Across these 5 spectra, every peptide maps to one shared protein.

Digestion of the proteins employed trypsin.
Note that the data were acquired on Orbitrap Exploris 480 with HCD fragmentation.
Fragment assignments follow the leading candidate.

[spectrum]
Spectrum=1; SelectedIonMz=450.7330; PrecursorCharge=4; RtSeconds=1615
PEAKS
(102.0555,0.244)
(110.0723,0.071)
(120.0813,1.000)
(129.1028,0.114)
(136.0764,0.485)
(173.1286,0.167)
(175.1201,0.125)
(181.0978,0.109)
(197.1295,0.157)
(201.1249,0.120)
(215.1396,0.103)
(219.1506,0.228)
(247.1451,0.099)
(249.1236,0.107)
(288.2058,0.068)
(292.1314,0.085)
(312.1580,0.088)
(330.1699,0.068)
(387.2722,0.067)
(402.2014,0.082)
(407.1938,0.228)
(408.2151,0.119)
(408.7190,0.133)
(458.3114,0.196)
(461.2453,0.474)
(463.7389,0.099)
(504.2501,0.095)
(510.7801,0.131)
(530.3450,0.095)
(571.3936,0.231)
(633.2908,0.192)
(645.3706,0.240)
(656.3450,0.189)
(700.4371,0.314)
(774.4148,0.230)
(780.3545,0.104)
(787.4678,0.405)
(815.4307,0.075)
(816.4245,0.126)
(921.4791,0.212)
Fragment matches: 102.0555 is imm(E); 120.0813 is imm(F); 136.0764 is imm(Y); 175.1201 is y_1; 219.1506 is int(FV-CO); 247.1451 is int(FV); 288.2058 is y_2; 407.1938 is b_3; 461.2453 is y_7++; 504.2501 is b_4; 510.7801 is y_8++; 530.3450 is y_4; 633.2908 is b_5; 645.3706 is y_5; 774.4148 is y_6; 780.3545 is b_6; 921.4791 is y_7
What it could be:
- KDYPEFVFEDNKIR	0.99

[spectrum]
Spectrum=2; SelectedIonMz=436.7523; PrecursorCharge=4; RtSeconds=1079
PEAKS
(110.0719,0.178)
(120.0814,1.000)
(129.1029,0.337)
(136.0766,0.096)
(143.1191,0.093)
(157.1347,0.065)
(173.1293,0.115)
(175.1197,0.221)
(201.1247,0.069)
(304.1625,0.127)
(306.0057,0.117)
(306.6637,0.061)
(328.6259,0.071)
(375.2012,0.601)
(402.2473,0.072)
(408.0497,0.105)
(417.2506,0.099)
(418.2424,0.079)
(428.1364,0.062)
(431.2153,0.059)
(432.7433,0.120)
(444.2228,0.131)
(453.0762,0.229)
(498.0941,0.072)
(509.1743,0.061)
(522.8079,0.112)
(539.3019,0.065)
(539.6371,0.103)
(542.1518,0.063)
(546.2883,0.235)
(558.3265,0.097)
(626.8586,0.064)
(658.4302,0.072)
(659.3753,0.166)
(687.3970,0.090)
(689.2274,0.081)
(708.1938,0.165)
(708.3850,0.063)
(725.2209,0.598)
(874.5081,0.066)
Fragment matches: 110.0719 is imm(H); 136.0766 is imm(Y); 175.1197 is y_1; 304.1625 is y_2; 306.6637 is b_5-NH3++; 417.2506 is y_3; 418.2424 is y_11+++; 522.8079 is y_9++; 539.3019 is y_14+++; 539.6371 is y_14+++ isotope; 546.2883 is y_4; 558.3265 is y_10++; 626.8586 is y_11++; 659.3753 is y_5; 708.3850 is y_12++; 874.5081 is y_7
What it could be:
- KSLYHAGISKIEIER	0.99

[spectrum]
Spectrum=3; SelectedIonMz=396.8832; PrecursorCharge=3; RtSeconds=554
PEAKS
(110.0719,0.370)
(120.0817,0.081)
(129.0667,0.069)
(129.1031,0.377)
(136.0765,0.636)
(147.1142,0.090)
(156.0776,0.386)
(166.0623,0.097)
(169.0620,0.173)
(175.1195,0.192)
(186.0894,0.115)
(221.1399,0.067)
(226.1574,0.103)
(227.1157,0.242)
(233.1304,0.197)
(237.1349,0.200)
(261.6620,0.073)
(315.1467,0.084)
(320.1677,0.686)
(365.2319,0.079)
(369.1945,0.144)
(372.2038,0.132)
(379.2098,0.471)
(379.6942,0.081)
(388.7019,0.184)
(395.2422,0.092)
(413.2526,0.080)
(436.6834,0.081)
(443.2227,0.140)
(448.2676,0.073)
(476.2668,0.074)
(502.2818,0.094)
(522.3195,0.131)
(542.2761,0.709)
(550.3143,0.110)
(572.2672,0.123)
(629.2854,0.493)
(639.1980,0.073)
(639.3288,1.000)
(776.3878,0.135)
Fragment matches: 110.0719 is imm(H); 120.0817 is imm(F); 136.0765 is imm(Y); 169.0620 is b_2-NH3; 175.1195 is y_1; 186.0894 is b_2; 237.1349 is int(VH); 320.1677 is y_5++; 365.2319 is int(KVH); 379.2098 is y_3; 388.7019 is y_6++; 395.2422 is b_4-H2O; 413.2526 is b_4; 502.2818 is y_8++; 522.3195 is a_5; 542.2761 is y_4; 550.3143 is b_5; 639.3288 is y_5; 776.3878 is y_6
What it could be:
- GQKVHPYGFR	0.99

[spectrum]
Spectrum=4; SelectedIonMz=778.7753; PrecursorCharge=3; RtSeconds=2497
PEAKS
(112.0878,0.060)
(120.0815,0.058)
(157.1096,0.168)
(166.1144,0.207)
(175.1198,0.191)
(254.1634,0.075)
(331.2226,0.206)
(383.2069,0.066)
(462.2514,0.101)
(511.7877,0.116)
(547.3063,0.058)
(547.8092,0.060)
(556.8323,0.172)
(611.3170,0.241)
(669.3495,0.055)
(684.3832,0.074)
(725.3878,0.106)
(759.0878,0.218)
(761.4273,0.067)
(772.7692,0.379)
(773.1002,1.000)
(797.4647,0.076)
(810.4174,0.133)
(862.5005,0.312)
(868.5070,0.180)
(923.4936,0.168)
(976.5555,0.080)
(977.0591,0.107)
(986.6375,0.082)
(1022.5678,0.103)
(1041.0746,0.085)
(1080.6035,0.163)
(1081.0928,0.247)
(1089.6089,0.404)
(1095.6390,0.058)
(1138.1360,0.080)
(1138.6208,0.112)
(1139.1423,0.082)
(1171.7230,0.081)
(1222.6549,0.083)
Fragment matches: 112.0878 is imm(R-NH3); 157.1096 is y_1-H2O; 166.1144 is y_2++; 175.1198 is y_1; 254.1634 is b_2; 331.2226 is y_2; 383.2069 is b_3; 462.2514 is b_8++; 511.7877 is b_9++; 547.3063 is b_10++; 547.8092 is b_10++ isotope; 556.8323 is y_9++; 611.3170 is b_5; 684.3832 is y_5-NH3; 725.3878 is b_13++; 772.7692 is p-H2O+++; 773.1002 is p-NH3+++; 797.4647 is y_6-NH3; 810.4174 is b_7; 862.5005 is y_15++; 868.5070 is y_7-NH3; 923.4936 is b_8; 976.5555 is y_17++; 977.0591 is y_17++ isotope; 1022.5678 is b_9; 1041.0746 is y_18++; 1080.6035 is b_19++; 1081.0928 is y_19-NH3++; 1089.6089 is y_19++; 1095.6390 is y_9-NH3; 1222.6549 is b_11
What it could be:
- RPEIDAQLVAENIALQLERR	0.99

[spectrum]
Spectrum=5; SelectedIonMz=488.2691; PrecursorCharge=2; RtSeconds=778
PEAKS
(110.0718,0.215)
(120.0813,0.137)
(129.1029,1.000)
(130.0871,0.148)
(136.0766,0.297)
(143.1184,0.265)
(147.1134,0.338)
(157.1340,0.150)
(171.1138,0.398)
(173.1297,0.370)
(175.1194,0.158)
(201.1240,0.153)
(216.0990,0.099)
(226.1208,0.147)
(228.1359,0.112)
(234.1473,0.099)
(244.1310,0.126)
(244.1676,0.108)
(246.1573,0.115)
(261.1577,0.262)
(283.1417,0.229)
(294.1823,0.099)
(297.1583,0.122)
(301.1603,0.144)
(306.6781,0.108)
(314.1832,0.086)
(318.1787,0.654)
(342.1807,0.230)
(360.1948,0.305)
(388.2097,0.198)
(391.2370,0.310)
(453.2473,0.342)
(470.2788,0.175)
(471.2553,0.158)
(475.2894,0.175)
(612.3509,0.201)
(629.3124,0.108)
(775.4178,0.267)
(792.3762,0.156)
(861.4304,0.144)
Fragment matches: 110.0718 is imm(H); 129.1029 is y_1-H2O; 130.0871 is y_1-NH3; 136.0766 is imm(Y); 147.1134 is y_1; 173.1297 is a_2; 201.1240 is b_2; 234.1473 is y_2; 306.6781 is y_6++; 388.2097 is y_7++; 475.2894 is y_5; 612.3509 is y_6; 629.3124 is b_6; 775.4178 is y_7
What it could be:
- SLYHAGISK	0.99

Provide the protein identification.
Small ribosomal subunit protein uS3 (rpsC, A0A4P6HMI5, Solidesulfovibrio carbinolicus).

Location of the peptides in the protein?
GQKVHPYGFR (2-11), KDYPEFVFEDNKIR (26-39), KSLYHAGISKIEIER (44-58), SLYHAGISK (45-53), RPEIDAQLVAENIALQLERR (107-126).

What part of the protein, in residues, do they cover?
28% of the sequence (59 out of 213 residues).